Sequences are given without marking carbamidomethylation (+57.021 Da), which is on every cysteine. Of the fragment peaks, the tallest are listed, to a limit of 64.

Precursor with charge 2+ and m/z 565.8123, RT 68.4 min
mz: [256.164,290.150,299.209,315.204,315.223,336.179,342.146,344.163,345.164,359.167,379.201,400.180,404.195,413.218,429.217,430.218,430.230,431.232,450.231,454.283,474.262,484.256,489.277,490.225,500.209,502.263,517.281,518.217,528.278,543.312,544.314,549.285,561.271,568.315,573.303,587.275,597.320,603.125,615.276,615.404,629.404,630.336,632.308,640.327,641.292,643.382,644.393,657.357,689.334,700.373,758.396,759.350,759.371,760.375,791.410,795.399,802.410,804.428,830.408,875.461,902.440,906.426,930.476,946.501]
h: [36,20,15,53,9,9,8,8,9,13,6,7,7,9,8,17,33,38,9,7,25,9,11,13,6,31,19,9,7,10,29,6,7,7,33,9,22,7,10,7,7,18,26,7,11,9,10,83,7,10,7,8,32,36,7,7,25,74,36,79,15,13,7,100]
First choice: ALAAFNLDPAK [99%]
Molecular formula: C52H83N13O15
Calculated monoisotopic mass: 1129.6132 Da
Precursor error: -2.7 ppm
Explained intensity: 43%
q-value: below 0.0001
Protein match: Probable serine hydroxymethyltransferase, cytosolic (SPAC24C9.12c, O13972)
Protein positions: 86-96
Species: Schizosaccharomyces pombe
Order taken from the database: A1-L2, P9-K11
Marked peaks: 946.501 = y9, 657.357 = y6, 875.461 = y8, 804.428 = y7, 315.204 = y3, 256.164 = b3, 430.230 = y4, 474.262 = b5, 290.150 = int(AAF), 543.312 = y5, 640.327 = y6-NH3, 404.195 = int(AAFN)

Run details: Biological source: Schizosaccharomyces pombe 927. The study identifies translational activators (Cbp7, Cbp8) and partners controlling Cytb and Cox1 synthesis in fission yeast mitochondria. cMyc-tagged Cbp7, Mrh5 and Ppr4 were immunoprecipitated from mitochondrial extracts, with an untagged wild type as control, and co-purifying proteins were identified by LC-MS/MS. Recorded for this sample: material: mitochondria; extract: anti-cMyc immunoprecipitate. Proteins were subjected to digestion with trypsin. Instrument used: timsTOF Pro.